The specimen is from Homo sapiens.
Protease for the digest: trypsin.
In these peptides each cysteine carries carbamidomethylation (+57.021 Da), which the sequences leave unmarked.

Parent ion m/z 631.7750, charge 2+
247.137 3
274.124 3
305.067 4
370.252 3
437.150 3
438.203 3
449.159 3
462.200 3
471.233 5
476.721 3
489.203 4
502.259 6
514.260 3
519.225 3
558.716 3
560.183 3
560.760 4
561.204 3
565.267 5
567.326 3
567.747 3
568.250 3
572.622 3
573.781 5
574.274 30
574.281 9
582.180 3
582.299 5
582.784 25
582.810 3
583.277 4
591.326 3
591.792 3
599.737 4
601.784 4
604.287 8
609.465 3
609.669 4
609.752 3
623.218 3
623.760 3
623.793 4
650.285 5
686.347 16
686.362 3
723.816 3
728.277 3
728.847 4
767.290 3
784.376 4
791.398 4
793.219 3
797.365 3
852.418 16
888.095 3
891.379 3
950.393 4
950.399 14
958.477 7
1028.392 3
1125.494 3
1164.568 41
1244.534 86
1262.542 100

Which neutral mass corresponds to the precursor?
1261.535 Da, calculated as (m/z − 1.00728) × 2.

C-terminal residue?
Residue: arginine (R).

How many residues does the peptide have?
11 residues long.

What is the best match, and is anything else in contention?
{"QPSPS(+79.97)PSPTER": "very strong"}

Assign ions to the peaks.
y4+ = 502.26, y9++ = 519.23, b5-NH3+ = 560.18, y10++ = 567.75, y10++ 13C = 568.25, parent-H3PO4++ = 582.78, y6+ = 686.35, y8-H3PO4+ = 852.42, y8+ = 950.40, parent+ = 1262.54

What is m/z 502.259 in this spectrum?
The ion observed at m/z 502.259 is y4+. It represents the last 4 residues (PTER), charge 1+.

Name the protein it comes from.
Protein PML (PML, P29590), residues 34 to 44.